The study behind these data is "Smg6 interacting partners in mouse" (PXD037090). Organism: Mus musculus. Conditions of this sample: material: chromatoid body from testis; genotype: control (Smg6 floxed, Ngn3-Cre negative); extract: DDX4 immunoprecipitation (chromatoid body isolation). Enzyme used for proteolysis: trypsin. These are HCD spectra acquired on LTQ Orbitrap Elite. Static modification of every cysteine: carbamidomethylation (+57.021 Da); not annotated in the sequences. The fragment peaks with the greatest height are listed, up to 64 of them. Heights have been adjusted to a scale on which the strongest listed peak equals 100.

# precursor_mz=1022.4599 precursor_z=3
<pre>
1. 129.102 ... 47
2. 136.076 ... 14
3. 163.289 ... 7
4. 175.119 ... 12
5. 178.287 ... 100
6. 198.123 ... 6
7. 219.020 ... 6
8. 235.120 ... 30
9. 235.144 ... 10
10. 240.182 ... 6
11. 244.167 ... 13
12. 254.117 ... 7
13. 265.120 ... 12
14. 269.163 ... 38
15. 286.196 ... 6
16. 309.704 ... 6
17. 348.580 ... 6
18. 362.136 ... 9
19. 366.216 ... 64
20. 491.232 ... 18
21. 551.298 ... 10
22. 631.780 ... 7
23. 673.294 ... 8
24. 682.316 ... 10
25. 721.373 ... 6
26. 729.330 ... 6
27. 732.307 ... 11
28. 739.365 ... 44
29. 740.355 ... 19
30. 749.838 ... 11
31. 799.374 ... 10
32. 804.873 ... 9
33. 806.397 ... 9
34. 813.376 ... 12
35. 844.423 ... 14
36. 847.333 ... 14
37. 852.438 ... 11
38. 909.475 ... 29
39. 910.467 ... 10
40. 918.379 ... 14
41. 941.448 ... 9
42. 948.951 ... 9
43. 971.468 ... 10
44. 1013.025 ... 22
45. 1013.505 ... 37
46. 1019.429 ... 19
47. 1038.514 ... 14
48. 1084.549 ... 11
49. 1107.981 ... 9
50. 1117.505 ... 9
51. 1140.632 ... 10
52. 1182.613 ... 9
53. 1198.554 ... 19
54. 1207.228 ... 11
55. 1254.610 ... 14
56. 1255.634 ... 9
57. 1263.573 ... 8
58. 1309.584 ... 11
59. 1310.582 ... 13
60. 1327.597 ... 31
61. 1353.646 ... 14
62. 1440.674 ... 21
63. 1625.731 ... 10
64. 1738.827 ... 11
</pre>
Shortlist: {"KSEEEEDATKDTYVIECEGIGMANPHL": "99%"}
Mods: only the fixed ones; Elemental formula: C128H201N33O50S2; Calculated monoisotopic mass: 3064.3641 Da; Cleavages seen: 16 of 26; Source protein: RNA 3'-terminal phosphate cyclase (RtcA, Q9D7H3); Organism: Mus musculus
Peak annotations: y2 at 269.163 | y3 at 366.216 | y5 at 551.298 | y7 at 739.365 | y8 at 852.438 | y9 at 909.475 | y10 at 1038.514 | y11 at 1198.554 | y12 at 1327.597 | y13 at 1440.674 | b6 at 732.307 | b7 at 847.333 | b8 at 918.379 | b9 at 1019.429 | b11^2 at 631.780 | b12^2 at 682.316 | b14 at 1625.731 | b14^2 at 813.376 | b15 at 1738.827 | y12-H2O at 1309.584 | y12-NH3 at 1310.582 | b2-H2O at 198.123 | b12-H2O^2 at 673.294 | b14-NH3^2 at 804.873 | int(PH) at 235.120 | int(TY) at 265.120 | imm(Y) at 136.076